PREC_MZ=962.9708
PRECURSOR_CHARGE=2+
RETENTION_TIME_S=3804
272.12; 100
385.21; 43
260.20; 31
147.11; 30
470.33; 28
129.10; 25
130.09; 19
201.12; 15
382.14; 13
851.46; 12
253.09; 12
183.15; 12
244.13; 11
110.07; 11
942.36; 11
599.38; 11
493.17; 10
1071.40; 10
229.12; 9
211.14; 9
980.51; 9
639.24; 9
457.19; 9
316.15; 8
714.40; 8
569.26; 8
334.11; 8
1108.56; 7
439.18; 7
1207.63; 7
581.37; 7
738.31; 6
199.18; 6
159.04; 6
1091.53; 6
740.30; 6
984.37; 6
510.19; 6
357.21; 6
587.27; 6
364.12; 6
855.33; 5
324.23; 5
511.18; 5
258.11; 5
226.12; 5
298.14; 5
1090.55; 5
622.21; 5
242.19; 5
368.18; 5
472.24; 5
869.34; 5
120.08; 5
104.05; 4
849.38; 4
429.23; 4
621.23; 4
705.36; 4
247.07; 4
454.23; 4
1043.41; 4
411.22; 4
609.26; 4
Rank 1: [Carbamyl]-DLLSDMVQEHDEPILK, probability 99%
Elemental formula: C82H133N21O30S | Error: +1.2 ppm | Matched intensity: 79% | Cleavages seen: 14 of 15 | Taxon: Homo sapiens | Measured neutral mass: 1923.927 Da | Order taken from the database: P13-I14
Labelled peaks: 104.05 [imm. M], 110.07 [imm. H], 129.10 [y1-H2O], 130.09 [y1-NH3], 147.11 [y1], 159.04 [b1], 183.15 [int. PI-CO], 201.12 [int. LS], 211.14 [int. PI], 242.19 [y2-H2O], 244.13 [a2], 247.07 [int. DM], 253.09 [int. HD], 258.11 [int. QE], 260.20 [y2], 272.12 [b2], 298.14 [int. LSD-H2O], 316.15 [int. LSD], 324.23 [int. PIL], 334.11 [int. SDM], 357.21 [a3], 364.12 [int. EHD-H2O], 382.14 [int. EHD], 385.21 [b3], 429.23 [int. LLSD], 454.23 [b4-H2O], 470.33 [y4], 472.24 [b4], 510.19 [int. QEHD], 511.18 [int. EHDE], 569.26 [b5-H2O], 581.37 [y5-H2O], 587.27 [b5], 599.38 [y5], 714.40 [y6], 851.46 [y7], 980.51 [y8], 1090.55 [y9-H2O], 1091.53 [y9-NH3], 1108.56 [y9], 1207.63 [y10]

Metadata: Taxonomy: Homo sapiens. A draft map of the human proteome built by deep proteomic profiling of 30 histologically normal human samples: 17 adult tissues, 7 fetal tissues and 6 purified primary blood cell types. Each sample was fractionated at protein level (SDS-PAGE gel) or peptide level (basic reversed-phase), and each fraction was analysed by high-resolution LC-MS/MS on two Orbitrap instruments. The sample: clinical group: histologically normal; time: adult; material: monocytes; extract: basic reversed-phase peptide fractionation; method: basic reversed-phase fractionation, LTQ Orbitrap Velos; fraction: 14. Fragmentation was carried out by HCD.